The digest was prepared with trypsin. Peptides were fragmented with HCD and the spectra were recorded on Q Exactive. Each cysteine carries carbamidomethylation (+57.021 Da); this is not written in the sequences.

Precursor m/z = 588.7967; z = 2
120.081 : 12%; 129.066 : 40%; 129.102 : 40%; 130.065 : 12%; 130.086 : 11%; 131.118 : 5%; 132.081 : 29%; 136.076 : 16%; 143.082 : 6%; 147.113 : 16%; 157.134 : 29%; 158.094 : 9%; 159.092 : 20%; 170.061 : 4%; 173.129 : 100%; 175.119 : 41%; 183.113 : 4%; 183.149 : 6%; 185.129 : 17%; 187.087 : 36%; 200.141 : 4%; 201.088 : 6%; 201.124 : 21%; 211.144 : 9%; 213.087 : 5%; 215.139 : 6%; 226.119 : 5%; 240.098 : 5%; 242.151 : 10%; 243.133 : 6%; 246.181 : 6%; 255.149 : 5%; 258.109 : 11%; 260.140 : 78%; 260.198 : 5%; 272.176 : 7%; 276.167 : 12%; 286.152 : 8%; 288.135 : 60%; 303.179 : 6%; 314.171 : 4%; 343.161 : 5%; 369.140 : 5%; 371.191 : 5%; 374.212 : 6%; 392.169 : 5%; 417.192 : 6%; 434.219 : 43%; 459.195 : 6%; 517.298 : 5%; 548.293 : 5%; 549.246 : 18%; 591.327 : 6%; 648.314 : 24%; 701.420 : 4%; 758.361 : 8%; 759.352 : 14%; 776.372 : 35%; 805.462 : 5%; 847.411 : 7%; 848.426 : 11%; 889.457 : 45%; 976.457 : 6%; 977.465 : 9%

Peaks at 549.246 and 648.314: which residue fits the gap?
The distance between the peaks is 99.068, which fits the residue mass of valine (V), 99.068.

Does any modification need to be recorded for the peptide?
No, nothing to report.

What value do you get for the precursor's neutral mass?
1175.579 Da, calculated as (m/z − 1.00728) × 2.

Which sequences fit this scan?
TWIQVDMQR
P(correct): 99%

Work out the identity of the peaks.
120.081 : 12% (?); 129.066 : 40% (?); 129.102 : 40% (?); 130.065 : 12% (?); 130.086 : 11% (?); 131.118 : 5% (?); 132.081 : 29% (?); 136.076 : 16% (?); 143.082 : 6% (?); 147.113 : 16% (?); 157.134 : 29% (?); 158.094 : 9% (y1-NH3); 159.092 : 20% (imm(W)); 170.061 : 4% (?); 173.129 : 100% (?); 175.119 : 41% (y1); 183.113 : 4% (?); 183.149 : 6% (?); 185.129 : 17% (?); 187.087 : 36% (?); 200.141 : 4% (?); 201.088 : 6% (?); 201.124 : 21% (?); 211.144 : 9% (?); 213.087 : 5% (?); 215.139 : 6% (?); 226.119 : 5% (?); 240.098 : 5% (?); 242.151 : 10% (int IQ); 243.133 : 6% (?); 246.181 : 6% (?); 255.149 : 5% (?); 258.109 : 11% (?); 260.140 : 78% (a2); 260.198 : 5% (?); 272.176 : 7% (?); 276.167 : 12% (?); 286.152 : 8% (y2-NH3); 288.135 : 60% (b2); 303.179 : 6% (y2); 314.171 : 4% (?); 343.161 : 5% (int QVD); 369.140 : 5% (?); 371.191 : 5% (?); 374.212 : 6% (?); 392.169 : 5% (?); 417.192 : 6% (y3-NH3); 434.219 : 43% (y3); 459.195 : 6% (?); 517.298 : 5% (?); 548.293 : 5% (?); 549.246 : 18% (y4); 591.327 : 6% (?); 648.314 : 24% (y5); 701.420 : 4% (?); 758.361 : 8% (y6-H2O); 759.352 : 14% (y6-NH3); 776.372 : 35% (y6); 805.462 : 5% (?); 847.411 : 7% (?); 848.426 : 11% (?); 889.457 : 45% (y7); 976.457 : 6% (?); 977.465 : 9% (?)

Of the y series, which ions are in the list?
y1, y2, y3, y4, y5, y6 and y7.

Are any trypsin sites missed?
There are none.